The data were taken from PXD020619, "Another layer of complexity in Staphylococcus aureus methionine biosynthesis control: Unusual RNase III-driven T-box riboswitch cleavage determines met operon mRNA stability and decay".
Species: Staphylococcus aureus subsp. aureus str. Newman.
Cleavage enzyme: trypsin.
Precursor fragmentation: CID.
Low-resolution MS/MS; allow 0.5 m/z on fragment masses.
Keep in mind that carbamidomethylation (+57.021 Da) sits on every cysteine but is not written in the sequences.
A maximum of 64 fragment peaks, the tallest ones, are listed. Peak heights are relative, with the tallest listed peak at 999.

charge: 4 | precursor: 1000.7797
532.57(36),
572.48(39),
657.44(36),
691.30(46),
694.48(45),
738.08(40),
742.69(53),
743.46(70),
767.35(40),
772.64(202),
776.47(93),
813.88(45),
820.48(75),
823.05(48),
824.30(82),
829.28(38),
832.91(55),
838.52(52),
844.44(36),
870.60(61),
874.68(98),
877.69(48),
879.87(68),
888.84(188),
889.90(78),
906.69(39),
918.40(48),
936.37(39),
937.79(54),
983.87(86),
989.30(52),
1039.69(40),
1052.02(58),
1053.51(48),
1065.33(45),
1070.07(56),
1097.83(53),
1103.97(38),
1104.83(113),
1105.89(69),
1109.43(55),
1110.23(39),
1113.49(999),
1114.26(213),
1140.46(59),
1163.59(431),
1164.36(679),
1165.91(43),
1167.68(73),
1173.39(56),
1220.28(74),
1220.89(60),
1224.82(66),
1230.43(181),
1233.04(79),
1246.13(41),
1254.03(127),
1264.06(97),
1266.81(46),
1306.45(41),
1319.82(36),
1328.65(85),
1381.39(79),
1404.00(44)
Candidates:
  LEAGLPLHGQDLTESITPYEGGIAFASK[Label:13C(6)15N(2)]PLIDADFIGK[Label:13C(6)15N(2)] (prob. 0.90)
Mods: a heavy SILAC label on K28 and a heavy SILAC label on K38
Molecular formula: C170[13C]12H283N39[15N]4O57
Calculated monoisotopic mass: 3999.0852 Da
Matched intensity: 31%
Bonds covered: 2 of 37
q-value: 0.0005
From protein: Aminomethyltransferase (gcvT, A6QH81)
Residues: 233-270
Protein's organism: Staphylococcus aureus
Explained peaks: 1163.59 y22^2, 776.47 y22^3, 694.48 b7, 772.64 b15-H2O^2, 1113.49 y21^2 or b11-H2O, 1264.06 y24^2 or b36^3, 1328.65 b13-NH3 or y25^2